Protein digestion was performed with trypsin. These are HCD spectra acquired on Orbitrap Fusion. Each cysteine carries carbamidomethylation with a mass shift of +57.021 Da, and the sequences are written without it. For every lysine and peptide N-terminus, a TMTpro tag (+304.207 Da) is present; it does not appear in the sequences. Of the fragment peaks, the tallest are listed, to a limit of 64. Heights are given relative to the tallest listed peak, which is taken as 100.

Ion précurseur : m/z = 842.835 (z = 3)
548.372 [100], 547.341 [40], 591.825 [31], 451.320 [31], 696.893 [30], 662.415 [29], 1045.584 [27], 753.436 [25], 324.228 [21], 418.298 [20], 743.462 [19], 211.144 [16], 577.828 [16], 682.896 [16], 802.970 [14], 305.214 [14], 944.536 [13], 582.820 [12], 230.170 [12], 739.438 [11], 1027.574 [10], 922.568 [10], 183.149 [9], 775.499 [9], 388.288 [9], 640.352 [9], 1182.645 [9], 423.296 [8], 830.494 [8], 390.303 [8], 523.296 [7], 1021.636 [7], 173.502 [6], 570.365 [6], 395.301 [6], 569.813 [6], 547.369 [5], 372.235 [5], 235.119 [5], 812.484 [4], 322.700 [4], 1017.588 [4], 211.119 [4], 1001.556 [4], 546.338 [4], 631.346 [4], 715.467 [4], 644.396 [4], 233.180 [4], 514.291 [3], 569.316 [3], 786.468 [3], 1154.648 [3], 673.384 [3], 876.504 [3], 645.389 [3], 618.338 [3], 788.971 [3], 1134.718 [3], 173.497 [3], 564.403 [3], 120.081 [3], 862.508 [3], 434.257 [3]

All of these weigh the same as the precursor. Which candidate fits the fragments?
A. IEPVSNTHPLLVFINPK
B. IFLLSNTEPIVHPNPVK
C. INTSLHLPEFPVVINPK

The peptide is IEPVSNTHPLLVFINPK (A). The b and y ion matches total 21 for A, 3 for B and 6 for C.

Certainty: secure
Identified fragments: [(548.37, "y2"), (547.34, "b2"), (591.83, "b8(2+)"), (451.32, "y1"), (696.89, "b10(2+)"), (662.42, "y3"), (1045.58, "b7"), (753.44, "b11(2+)"), (324.23, "int. PLL"), (418.30, "b1"), (743.46, "b4"), (211.14, "int. PL"), (802.97, "b12(2+)"), (305.21, "intact tag"), (944.54, "b6"), (582.82, "b8-18(2+)"), (1027.57, "b7-18"), (922.57, "y5"), (183.15, "int. PL-28"), (775.50, "y4"), (640.35, "b9(2+)"), (1182.65, "b8"), (423.30, "int. PLLV"), (830.49, "b5"), (390.30, "a1"), (1021.64, "y6"), (570.37, "int. PLLVF"), (235.12, "int. HP"), (812.48, "b5-18"), (1017.59, "a7"), (631.35, "b9-18(2+)"), (715.47, "a4"), (644.40, "b3"), (1154.65, "a8"), (876.50, "b13(2+)"), (645.39, "y3-17"), (1134.72, "y7"), (120.08, "imm F")]